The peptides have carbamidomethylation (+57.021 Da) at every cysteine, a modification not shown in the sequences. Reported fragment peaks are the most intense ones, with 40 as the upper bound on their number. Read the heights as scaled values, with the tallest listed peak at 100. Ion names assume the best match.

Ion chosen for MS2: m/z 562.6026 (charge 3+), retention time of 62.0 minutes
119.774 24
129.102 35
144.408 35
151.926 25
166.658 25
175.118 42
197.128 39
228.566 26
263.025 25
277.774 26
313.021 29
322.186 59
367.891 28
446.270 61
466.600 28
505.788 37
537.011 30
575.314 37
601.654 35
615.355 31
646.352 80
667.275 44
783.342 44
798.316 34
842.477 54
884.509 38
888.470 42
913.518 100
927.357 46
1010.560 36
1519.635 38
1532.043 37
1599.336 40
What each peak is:
| m/z | ion |
|---|---|
| 175.118 | y1 |
| 446.270 | y4 |
| 575.314 | y5 |
| 646.352 | y6 |
| 667.275 | b6 |
| 798.316 | b7 |
| 888.470 | y8 |
| 927.357 | b8 |
Likeliest peptide: HEQTGNMELAEALSR
Match confidence: very high, 99%
Modified residues: none; Elemental formula: C68H112N22O26S; Matched intensity: 30%; Bonds covered: 7 of 14; Neutral mass: 1684.786 Da; Order not fixed by the main ion series: H1-N6, A12-S14

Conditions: Sampled organism(s): Sparus aurata. Conditions of this sample: material: liver; trial: net handling; time: 45 days. Enzyme used for proteolysis: trypsin. Mass spectrometer used: Q Exactive.